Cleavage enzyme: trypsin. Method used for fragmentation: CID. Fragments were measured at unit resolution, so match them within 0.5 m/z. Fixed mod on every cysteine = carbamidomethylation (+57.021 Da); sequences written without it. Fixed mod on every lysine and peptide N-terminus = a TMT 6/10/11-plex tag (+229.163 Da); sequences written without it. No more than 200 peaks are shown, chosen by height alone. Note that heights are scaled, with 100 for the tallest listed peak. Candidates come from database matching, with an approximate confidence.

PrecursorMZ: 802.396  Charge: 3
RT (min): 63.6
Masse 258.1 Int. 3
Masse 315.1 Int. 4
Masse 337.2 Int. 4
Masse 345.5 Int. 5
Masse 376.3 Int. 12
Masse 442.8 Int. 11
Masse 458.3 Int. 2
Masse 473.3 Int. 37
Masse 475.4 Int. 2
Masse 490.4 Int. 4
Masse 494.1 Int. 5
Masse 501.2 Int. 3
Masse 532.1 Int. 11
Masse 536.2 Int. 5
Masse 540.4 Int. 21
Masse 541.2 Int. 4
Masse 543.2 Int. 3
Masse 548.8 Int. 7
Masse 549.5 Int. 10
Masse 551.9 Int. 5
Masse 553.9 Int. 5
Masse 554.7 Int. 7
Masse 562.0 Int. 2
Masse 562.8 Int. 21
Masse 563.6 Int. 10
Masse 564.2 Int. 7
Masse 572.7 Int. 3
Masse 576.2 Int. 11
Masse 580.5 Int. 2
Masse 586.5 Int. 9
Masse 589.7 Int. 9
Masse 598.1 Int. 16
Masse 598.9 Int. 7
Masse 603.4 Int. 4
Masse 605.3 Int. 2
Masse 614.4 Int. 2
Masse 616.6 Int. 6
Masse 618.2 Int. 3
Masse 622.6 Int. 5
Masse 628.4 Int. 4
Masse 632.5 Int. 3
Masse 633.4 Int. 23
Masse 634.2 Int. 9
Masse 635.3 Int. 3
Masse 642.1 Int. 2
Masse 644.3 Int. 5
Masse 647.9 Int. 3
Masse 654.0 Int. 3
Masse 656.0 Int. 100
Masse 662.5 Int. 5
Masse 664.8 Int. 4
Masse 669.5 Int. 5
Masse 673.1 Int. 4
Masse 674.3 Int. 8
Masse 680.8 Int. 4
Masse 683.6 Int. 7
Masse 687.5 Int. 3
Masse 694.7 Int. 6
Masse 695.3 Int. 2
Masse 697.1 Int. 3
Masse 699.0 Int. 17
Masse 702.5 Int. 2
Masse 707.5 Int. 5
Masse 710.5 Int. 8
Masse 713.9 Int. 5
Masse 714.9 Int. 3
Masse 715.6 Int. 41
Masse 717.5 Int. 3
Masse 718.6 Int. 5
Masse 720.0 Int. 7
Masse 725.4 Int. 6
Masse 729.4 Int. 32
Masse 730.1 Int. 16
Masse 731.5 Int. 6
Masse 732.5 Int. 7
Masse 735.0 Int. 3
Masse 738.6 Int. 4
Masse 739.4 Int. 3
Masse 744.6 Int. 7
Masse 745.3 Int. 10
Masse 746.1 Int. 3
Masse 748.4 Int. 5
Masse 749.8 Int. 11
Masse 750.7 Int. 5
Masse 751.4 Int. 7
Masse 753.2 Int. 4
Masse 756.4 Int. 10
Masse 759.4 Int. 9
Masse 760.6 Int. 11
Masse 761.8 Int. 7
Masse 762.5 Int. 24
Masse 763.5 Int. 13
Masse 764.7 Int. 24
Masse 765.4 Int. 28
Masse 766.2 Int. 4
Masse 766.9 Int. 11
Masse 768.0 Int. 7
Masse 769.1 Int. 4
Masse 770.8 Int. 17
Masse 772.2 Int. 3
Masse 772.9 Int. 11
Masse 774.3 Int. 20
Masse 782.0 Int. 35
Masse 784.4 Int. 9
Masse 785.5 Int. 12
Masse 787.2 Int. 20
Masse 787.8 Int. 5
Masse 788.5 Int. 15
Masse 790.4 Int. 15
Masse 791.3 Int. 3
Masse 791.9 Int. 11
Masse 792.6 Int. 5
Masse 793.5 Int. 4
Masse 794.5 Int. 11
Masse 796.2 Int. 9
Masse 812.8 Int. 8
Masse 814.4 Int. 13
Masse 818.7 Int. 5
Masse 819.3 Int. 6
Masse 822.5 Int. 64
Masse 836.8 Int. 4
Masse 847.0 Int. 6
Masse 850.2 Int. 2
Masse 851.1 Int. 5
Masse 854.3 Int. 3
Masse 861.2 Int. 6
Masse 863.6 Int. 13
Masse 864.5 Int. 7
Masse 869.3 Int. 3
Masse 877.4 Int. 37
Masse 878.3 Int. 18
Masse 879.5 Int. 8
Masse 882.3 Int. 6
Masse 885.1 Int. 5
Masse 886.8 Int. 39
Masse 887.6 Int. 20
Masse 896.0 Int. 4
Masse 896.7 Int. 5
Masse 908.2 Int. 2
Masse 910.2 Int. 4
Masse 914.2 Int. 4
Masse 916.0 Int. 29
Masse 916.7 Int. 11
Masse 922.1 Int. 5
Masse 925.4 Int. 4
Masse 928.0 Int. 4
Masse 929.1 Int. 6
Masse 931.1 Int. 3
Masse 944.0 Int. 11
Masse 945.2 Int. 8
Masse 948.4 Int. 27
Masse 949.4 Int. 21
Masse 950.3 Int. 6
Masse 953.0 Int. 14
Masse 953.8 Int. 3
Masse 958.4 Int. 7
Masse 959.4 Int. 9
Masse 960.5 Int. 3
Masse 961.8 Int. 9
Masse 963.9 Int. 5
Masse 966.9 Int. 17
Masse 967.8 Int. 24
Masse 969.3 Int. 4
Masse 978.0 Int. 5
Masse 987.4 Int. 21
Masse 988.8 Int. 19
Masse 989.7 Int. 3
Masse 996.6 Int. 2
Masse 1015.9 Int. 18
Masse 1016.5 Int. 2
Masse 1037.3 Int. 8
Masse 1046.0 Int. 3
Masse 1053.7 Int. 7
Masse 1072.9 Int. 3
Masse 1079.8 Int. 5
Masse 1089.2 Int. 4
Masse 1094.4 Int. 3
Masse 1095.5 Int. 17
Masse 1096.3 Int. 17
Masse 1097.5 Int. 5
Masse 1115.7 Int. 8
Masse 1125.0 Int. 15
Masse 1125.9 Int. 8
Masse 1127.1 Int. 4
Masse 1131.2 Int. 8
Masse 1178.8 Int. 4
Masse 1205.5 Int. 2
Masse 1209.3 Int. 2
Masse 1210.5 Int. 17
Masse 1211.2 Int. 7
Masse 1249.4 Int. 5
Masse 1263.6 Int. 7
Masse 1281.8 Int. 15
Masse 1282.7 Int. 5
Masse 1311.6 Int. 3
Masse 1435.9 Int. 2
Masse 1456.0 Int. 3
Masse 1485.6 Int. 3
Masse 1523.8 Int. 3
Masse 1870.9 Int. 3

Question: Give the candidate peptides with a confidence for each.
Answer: AWVWNTHADFADECPK
Estimated probability: 99%

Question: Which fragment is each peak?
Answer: 656.0 b9++, 822.5 b12++, 886.8 b13++ or b5, 473.3 y2, 877.4 y5, 729.4 b10++, 948.4 y6, 762.5 y4, 764.7 b11++, 633.4 y3, 987.4 b6, 949.4 y6 isotope, 562.8 b7++, 1015.9 b15++, 878.3 y5 isotope, 966.9 b14++, 1095.5 y7, 1210.5 y8, 1281.8 y9, 763.5 y4 isotope, 376.3 y1, 760.6 y11++, 745.3 y4-NH3, 634.2 y3 isotope, 586.5 b3, 1282.7 y9 isotope

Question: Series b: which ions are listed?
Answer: b3, b6, b7, b9, b10, b11, b12, b14 and b15.

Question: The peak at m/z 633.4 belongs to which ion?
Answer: m/z 633.4 is identified as y3, representing the last 3 residues (CPK), charge 1+.

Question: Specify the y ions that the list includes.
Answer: y1, y2, y3, y4, y5, y6, y7, y8, y9 and y11.